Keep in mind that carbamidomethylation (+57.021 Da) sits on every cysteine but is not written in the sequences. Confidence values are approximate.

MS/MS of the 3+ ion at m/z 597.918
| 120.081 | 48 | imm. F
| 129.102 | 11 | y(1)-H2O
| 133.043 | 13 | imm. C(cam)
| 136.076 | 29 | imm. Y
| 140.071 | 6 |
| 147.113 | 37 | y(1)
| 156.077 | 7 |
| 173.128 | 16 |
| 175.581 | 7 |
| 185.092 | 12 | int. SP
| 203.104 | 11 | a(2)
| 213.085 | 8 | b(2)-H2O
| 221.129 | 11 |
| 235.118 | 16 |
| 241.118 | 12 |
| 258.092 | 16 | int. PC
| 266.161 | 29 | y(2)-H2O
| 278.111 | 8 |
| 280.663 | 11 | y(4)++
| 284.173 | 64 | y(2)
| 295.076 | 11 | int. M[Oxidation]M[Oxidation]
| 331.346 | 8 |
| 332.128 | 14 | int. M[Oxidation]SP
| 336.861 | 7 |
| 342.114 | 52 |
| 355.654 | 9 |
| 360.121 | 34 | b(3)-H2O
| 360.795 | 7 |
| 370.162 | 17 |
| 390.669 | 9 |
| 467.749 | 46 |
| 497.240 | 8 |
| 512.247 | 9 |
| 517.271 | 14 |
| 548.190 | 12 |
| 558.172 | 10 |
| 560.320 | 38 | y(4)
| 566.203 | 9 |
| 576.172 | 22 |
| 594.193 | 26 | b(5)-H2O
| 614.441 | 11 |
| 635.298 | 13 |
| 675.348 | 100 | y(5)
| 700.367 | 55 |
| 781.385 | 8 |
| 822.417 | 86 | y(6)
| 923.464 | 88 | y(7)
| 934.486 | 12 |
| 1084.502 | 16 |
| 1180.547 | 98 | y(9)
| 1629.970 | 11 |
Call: ETM[Oxidation]M[Oxidation]SPCTFDYLHK
Certainty: 99%
Modifications: oxidation on M3 and oxidation on M4
Molecular formula: C76H114N18O26S3
Measured neutral mass: 1790.732 Da
Stretches of unproven order: E1-S5, P6-C7, Y11-L12

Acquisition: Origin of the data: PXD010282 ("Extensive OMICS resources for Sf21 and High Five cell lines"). Species in the dataset: Spodoptera frugiperda and Trichoplusia ni. Digest: trypsin. Charge deconvolution was applied to those fragments whose charge was readable.